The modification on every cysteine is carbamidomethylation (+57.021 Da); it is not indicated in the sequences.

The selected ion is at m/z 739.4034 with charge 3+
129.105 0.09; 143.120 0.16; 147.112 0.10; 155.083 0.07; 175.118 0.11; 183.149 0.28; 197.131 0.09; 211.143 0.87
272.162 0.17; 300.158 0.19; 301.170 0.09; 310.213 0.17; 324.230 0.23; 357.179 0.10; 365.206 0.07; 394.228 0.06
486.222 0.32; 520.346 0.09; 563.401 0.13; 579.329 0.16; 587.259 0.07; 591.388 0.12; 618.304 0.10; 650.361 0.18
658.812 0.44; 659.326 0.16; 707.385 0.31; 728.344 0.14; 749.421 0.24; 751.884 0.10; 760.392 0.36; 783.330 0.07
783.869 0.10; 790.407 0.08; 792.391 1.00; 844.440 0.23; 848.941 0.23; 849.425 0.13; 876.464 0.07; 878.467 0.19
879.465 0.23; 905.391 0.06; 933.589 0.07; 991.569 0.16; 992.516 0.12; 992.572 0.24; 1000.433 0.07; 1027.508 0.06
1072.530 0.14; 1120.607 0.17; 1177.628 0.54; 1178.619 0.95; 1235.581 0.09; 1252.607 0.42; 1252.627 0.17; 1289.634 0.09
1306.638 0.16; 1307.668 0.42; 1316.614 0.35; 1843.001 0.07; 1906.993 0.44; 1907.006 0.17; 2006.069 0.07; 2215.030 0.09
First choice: IPVPILPGLPM[Oxidation]NNHGNYVVR
Estimated probability: 0.99
Molecular formula: C101H162N28O26S | Theoretical neutral mass: 2215.1936 Da | Mass error: -2.3 ppm | Cleavages seen: 10 of 19 | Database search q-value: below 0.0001
Ions assigned: 175.118 y1 | 183.149 a2 | 211.143 b2 | 310.213 b3 | 324.230 internal PIL | 520.346 b5 | 591.388 internal PILPGL | 650.361 y5 | 658.812 y11(2+) | 707.385 y6 | 760.392 y14-CH4SO(2+) | 783.869 y14-NH3(2+) | 792.391 y14(2+) | 844.440 y7 | 848.941 y15(2+) | 1072.530 y9 | 1316.614 y11 | 1843.001 y17-CH4SO | 1906.993 y17 | 2006.069 y18

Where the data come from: This one is from Sus scrofa domesticus. Sperm pellets extracted in urea/thiourea/CHAPS buffer, cleaned by 1D SDS-PAGE, in-gel trypsin digestion; nanoLC C18 180 min gradient on TripleTOF 5600, data-dependent acquisition for the spectral library and SWATH for quantification. The proteins were cleaved with trypsin. Acquired on TripleTOF 5600.